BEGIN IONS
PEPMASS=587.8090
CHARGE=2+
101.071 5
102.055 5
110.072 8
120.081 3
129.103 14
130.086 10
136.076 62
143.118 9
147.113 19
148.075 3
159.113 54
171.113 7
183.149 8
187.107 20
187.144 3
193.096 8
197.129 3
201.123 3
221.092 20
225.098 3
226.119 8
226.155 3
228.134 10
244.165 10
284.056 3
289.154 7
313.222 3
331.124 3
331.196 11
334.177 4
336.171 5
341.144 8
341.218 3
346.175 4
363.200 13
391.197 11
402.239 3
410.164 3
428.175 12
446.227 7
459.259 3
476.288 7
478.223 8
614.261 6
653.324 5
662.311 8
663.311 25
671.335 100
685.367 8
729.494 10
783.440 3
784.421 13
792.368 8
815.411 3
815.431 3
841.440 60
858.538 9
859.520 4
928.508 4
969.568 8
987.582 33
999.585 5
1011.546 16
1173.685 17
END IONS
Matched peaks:
mz,ion
101.071,imm Q
129.103,y1-18
130.086,y1-17
136.076,imm Y
143.118,int GI-28
147.113,y1
171.113,int GI
193.096,a2
221.092,b2
226.119,int PQ
226.155,y2-18
228.134,int GIG
244.165,y2
331.124,int QDS
331.196,y3
334.177,b3
336.171,y6^2
341.144,int PQD
341.218,int GIGL
363.200,a4
391.197,b4
428.175,int PQDS
446.227,y4
653.324,y6-18
671.335,y6
784.421,y7
841.440,y8
1011.546,y10
Call: YGIGLPQDSPK
Estimated confidence: 99%
Also possible: none
PTMs: none
Molecular formula: C53H83N13O17
Monoisotopic mass: 1173.6030 Da
Mass error: +0.4 ppm
Intensity explained: 60%
Bonds covered: 9 of 10
From protein: Titin isoform X1 (ttn.2, A0AC58GHF7)
Residues: 17476-17486
Protein's organism: Danio rerio
Order not fixed by the main ion series: P6-Q7

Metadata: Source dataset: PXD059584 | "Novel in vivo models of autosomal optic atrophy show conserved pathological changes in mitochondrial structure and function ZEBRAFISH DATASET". Sample source (organism): Danio rerio. 25 larval heads lysed in LYSE buffer with beads and sonication; iST kit (PreOmics) digestion; C18 nano-LC (Ultimate 3000 RSLCnano) on Q Exactive, HCD; MaxQuant label-free quantification. The sample: material: larval heads. Digestion was done with trypsin. For these measurements the instrument was Q Exactive. Fragment m/z values are singly charged equivalents where a charge could be assigned, and as recorded otherwise.